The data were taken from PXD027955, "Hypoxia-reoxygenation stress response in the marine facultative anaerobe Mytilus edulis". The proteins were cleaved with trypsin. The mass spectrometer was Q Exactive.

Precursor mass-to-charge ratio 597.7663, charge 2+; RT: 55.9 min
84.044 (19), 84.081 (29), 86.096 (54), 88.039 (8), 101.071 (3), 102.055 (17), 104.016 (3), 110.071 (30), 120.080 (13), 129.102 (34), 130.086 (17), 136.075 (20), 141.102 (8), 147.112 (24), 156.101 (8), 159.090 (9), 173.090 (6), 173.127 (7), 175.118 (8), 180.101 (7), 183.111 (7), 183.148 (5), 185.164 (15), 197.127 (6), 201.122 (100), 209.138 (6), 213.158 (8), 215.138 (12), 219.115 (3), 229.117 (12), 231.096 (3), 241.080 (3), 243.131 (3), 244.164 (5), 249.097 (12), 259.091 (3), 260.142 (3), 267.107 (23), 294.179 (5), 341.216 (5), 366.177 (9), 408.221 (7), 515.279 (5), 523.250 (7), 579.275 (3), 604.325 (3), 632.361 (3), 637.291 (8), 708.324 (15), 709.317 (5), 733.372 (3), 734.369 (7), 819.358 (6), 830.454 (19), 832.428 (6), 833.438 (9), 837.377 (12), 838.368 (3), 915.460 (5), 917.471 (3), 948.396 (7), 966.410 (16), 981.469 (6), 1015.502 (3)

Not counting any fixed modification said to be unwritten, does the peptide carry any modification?
No modifications to list.

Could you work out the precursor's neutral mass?
1193.518 Da [(m/z − 1.00728) × 2].

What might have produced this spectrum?
DIEEANDNFK
Reliability: 0.99

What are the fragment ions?
84.044 imm E-H2O; 84.081 imm K-NH3; 86.096 imm L/I; 88.039 a1; 102.055 imm E; 120.080 imm F; 129.102 y1-H2O; 130.086 y1-NH3; 147.112 y1; 201.122 a2; 215.138 IE-CO internal; 229.117 b2; 231.096 EE-CO internal; 241.080 EE-H2O internal; 243.131 IE internal; 259.091 EE internal; 294.179 y2; 408.221 y3; 523.250 y4; 637.291 y5; 708.324 y6; 819.358 y7-H2O; 948.396 y8-H2O; 966.410 y8

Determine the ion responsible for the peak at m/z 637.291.
At m/z 637.291 the ion is y5, which denotes the last 5 residues (NDNFK), charge 1+.

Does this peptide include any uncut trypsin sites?
No missed sites.

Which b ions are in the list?
b2.

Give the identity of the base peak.
For m/z 201.122, the assignment is a2: the first 2 residues (DI), charge 1+, minus CO.